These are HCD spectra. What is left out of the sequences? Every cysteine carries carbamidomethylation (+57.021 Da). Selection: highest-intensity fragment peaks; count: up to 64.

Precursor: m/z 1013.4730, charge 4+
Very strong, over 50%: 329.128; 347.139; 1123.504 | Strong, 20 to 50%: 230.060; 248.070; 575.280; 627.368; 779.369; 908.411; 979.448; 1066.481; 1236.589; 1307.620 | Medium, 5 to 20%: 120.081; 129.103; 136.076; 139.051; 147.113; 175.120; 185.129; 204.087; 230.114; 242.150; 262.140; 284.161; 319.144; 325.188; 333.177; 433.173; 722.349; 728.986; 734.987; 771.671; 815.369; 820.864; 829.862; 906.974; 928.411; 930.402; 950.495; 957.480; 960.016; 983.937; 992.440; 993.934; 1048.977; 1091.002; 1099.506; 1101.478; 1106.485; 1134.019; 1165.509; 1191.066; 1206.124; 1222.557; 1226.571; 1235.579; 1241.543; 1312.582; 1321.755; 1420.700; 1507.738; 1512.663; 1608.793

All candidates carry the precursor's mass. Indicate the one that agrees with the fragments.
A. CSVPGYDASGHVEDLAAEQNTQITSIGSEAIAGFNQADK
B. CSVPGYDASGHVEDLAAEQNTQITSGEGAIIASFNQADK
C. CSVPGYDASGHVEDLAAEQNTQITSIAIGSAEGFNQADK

It is C, CSVPGYDASGHVEDLAAEQNTQITSIAIGSAEGFNQADK.

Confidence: 0.99
Identified fragments: 147.11 -> y1, 262.14 -> y2, 333.18 -> y3, 575.28 -> y5, 722.35 -> y6, 779.37 -> y7, 908.41 -> y8, 979.45 -> y9, 1066.48 -> y10, 1123.50 -> y11, 1236.59 -> y12, 1307.62 -> y13, 1420.70 -> y14, 1507.74 -> y15, 1608.79 -> y16, 1235.58 -> y36+++, 248.07 -> b2, 347.14 -> b3, 829.86 -> b16++, 993.93 -> b19++, 1101.48 -> b21++, 1165.51 -> b22++, 129.10 -> y1-H2O, 1106.49 -> y11-NH3, 230.06 -> b2-H2O, 329.13 -> b3-H2O, 319.14 -> a3, 185.13 -> internal-LA, 230.11 -> internal-TQ, 242.15 -> internal-QI, 284.16 -> internal-SVP, 433.17 -> internal-PGYD, 120.08 -> imm F, 136.08 -> imm Y